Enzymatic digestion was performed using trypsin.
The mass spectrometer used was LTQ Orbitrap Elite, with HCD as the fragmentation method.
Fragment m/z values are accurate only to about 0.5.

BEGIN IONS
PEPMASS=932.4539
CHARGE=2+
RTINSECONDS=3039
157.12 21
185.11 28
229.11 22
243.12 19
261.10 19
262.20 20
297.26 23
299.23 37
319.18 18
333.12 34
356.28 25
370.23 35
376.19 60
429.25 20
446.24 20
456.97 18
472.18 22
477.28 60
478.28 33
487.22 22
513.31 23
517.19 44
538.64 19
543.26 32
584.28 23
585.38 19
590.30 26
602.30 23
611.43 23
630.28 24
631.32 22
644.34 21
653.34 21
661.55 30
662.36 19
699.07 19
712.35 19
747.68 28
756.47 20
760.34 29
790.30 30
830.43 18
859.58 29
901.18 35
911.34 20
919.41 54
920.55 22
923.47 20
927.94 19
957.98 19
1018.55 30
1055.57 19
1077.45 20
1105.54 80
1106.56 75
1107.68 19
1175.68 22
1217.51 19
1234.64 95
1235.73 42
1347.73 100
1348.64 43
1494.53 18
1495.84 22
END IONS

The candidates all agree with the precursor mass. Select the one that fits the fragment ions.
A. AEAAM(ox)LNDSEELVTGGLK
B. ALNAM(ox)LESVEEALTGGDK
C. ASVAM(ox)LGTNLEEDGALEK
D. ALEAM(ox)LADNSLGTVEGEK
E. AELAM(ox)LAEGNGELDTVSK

Best fit: B
Per candidate, the matched b and y ions number 3 for A, 19 for B, 3 for C, 5 for D and 2 for E.

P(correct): 99%
Peak labels: a2 at 157.12; b2 at 185.11; y2 at 262.20; b3 at 299.23; y3 at 319.18; b4 at 370.23; y4 at 376.19; y5 at 477.28; b5 at 517.19; y6 at 590.30; a6 at 602.30; b6 at 630.28; y7-NH3 at 644.34; y8 at 790.30; y9 at 919.41; y9 iso1 at 920.55; precursor-H2O²⁺ at 923.47; y10 at 1018.55; y11 at 1105.54; y12 at 1234.64; y12 iso1 at 1235.73; y13 at 1347.73; y13 iso1 at 1348.64